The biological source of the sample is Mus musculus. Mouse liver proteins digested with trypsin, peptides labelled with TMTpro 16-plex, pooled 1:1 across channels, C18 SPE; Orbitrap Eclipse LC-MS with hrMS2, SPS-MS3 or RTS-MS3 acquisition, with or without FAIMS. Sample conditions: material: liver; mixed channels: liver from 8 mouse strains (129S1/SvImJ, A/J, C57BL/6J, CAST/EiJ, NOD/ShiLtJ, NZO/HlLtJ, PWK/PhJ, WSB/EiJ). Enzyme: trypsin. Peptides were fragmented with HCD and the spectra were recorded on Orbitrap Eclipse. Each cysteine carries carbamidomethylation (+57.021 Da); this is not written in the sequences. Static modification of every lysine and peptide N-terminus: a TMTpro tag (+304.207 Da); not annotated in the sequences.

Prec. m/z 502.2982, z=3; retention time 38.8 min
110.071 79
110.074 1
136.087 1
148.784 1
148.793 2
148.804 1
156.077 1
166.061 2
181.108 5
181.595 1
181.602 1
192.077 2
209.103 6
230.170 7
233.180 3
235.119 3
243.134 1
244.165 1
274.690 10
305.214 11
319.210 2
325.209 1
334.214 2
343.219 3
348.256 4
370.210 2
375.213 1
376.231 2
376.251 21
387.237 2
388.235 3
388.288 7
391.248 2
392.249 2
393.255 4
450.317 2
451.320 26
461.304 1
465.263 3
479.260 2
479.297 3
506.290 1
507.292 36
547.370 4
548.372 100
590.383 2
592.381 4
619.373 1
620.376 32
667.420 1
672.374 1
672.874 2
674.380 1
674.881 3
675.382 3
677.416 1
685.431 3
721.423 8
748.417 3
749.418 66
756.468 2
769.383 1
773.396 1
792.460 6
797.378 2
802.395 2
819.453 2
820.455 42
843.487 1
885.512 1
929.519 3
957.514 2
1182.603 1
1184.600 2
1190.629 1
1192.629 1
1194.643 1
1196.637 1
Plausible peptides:
* AMLEAHPK	confident, 99%
Calculated monoisotopic mass: 1503.8729 Da; Explained intensity: 83%; Cleavages seen: 7 of 7
Peak annotations: 451.320: y1+, 548.372: y2+, 274.690: y2++, 685.431: y3+, 343.219: y3++, 756.468: y4+, 885.512: y5+, 376.251: b1+, 507.292: b2+, 620.376: b3+, 749.418: b4+, 820.455: b5+, 957.514: b6+, 479.260: b6++, 667.420: y3-H2O+, 348.256: a1+, 479.297: a2+, 592.381: a3+, 721.423: a4+, 792.460: a5+, 929.519: a6+, 181.108: int. AH-CO, 209.103: int. AH, 235.119: int. HP, 243.134: int. LE, 110.071: Imm-H, 305.214: cleaved tag